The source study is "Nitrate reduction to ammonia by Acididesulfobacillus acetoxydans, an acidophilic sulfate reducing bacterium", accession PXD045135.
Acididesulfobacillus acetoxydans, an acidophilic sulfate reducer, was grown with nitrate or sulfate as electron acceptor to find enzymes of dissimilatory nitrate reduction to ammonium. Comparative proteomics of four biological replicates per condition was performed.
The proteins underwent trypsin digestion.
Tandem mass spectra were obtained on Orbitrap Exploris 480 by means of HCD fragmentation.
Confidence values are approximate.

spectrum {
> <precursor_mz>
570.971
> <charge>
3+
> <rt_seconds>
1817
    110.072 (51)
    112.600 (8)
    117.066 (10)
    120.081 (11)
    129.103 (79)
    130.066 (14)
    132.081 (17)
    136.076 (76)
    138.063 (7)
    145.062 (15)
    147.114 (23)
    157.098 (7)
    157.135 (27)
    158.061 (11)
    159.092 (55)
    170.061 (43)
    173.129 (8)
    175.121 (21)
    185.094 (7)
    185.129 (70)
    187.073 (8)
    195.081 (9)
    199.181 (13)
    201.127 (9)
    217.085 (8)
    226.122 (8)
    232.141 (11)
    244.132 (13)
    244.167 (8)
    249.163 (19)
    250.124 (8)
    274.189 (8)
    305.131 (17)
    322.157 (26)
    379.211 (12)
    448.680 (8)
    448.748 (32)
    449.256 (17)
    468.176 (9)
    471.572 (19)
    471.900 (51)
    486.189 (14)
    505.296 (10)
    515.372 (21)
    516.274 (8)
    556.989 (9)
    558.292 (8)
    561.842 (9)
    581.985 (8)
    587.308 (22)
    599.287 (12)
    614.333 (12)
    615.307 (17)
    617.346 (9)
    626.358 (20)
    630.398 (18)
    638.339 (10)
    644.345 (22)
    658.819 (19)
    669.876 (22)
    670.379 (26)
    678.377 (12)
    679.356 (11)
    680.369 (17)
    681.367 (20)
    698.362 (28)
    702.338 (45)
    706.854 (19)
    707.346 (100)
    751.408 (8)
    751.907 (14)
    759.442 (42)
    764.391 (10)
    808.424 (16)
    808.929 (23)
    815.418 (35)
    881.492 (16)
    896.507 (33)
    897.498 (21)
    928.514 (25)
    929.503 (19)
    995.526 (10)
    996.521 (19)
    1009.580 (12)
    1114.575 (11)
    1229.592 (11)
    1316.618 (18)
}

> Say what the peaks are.
175.12 (y1 +R), 232.14 (y2 +G), 379.21 (y3 +F), 516.27 (y4 +H), 587.31 (y5 +A), 702.34 (y6 +D), 815.42 (y7 +L), 928.51 (y8 +L), 1114.58 (y10 +GE), 1229.59 (y11 +N[+0.9840]), 615.31 (y11(2+)), 1316.62 (y12 +S), 658.82 (y12(2+)), 707.35 (y13(2+) +P), 471.90 (y13(3+)), 185.13 (b2 +IA), 1009.58 (b10), 250.12 (y4-17(2+)), 157.14 (a2), 486.19 (PSN[+0.9840]GE internal), 110.07 (H immonium), 120.08 (F immonium)

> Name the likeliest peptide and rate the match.
IAIPSN[+0.9840]GELLDAHFGR
Probability: 98%
Other possibilities: none